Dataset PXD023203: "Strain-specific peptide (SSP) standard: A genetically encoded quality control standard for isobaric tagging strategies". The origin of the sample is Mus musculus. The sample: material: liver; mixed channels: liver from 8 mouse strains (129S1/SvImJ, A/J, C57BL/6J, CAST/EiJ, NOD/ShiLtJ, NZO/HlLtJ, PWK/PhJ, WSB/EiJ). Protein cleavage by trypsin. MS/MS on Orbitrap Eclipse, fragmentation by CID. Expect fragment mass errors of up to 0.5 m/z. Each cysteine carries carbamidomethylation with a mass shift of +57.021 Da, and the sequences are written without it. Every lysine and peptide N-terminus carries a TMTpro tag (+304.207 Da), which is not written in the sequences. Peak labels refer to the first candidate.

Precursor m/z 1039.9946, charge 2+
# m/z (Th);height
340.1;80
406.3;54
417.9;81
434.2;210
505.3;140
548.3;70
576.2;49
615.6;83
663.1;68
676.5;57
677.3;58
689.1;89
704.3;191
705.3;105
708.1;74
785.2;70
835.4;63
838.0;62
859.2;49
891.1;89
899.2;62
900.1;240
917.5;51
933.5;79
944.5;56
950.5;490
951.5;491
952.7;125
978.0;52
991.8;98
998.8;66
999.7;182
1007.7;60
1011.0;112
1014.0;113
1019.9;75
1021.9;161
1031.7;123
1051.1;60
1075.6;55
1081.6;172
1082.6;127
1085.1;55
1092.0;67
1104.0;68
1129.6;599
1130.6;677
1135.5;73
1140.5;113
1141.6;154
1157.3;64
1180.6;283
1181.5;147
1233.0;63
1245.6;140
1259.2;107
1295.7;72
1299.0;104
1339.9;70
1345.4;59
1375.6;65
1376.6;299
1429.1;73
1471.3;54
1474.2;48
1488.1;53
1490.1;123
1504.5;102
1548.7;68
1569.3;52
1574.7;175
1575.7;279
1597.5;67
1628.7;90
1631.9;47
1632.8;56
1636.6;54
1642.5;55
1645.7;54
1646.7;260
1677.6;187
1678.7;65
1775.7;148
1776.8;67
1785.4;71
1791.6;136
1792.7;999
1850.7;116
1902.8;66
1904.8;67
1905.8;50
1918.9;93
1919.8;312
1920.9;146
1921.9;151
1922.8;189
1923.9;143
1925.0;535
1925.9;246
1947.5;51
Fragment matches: 1129.6 is y(10), 1375.6 is y(12), 1574.7 is y(14), 1645.7 is y(15), 434.2 is b(1), 505.3 is b(2), 576.2 is b(3), 704.3 is b(4), 835.4 is b(5), 950.5 is b(6), 1081.6 is b(7), 1180.6 is b(8), 1904.8 is b(15), 1628.7 is y(15)-NH3, 933.5 is b(6)-NH3, 1548.7 is b(12)-NH3, 406.3 is a(1), 548.3 is a(3), 676.5 is a(4), 705.3 is b(4) M+1, 1082.6 is b(7) M+1, 1181.5 is b(8) M+1, 1905.8 is b(15) M+1
Best candidate: EAAQMDMVNDGVED(-h2o)LR, 50%; or EAAQMDMVNDGVE(-h2o)DLR, 30%; or EAAQMDMVND(-h2o)GVEDLR, 5%; or none of these, 15%
Positional isomers that this scan does not fully resolve.
Protein: Glutathione S-transferase P 1 (Gstp1, P19157) | Protein's organism: Mus musculus | Precursor neutral mass: 2077.975 Da